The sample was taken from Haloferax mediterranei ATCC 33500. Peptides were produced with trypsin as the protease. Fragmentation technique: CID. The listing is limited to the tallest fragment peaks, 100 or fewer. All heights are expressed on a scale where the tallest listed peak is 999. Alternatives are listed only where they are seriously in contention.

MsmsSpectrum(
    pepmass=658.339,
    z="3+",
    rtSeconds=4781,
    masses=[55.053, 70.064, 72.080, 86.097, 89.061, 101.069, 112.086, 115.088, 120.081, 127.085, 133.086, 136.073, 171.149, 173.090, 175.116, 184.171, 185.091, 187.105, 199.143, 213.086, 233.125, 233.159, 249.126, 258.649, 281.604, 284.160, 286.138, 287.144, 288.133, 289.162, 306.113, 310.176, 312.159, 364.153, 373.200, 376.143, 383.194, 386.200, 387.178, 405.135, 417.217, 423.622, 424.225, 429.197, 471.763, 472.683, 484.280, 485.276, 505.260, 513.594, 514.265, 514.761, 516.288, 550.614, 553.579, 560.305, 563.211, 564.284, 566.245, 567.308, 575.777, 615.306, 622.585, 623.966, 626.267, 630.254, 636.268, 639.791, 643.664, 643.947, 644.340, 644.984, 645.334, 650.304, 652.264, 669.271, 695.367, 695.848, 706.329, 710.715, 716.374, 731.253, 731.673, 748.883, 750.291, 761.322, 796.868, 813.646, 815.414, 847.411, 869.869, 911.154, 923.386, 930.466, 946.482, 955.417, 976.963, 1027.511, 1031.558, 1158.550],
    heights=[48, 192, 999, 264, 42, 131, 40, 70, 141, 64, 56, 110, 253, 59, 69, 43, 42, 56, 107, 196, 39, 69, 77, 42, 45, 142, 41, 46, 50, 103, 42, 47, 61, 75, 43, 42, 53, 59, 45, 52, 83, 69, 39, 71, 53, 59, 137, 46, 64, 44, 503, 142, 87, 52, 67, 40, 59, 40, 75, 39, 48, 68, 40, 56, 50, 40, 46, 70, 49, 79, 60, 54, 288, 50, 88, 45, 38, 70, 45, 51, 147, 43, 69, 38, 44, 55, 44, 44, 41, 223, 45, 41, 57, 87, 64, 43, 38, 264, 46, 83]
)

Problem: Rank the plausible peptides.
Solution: VVADVTFDVPDVAEVQNR (confidence 0.99)

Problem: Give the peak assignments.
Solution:
175.116: y1
289.162: y2
417.217: y3
516.288: y4
258.649: y4 2+
645.334: y5
716.374: y6
930.466: y8
1027.511: y9
514.265: y9 2+
199.143: b2
484.280: b5
847.411: b8
946.482: b9
1158.550: b11
505.260: y9-H2O 2+
567.308: b6-H2O
171.149: a2
185.091: int PD-CO
213.086: int PD
286.138: int VAD
364.153: int TFD
383.194: int PDVA
70.064: imm P
72.080: imm V
112.086: imm R-NH3
120.081: imm F

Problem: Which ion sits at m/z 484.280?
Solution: Peak m/z 484.280 -> b5: the first 5 residues (VVADV), charge 1+.

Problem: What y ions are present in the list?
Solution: y1, y2, y3, y4, y5, y6, y8 and y9.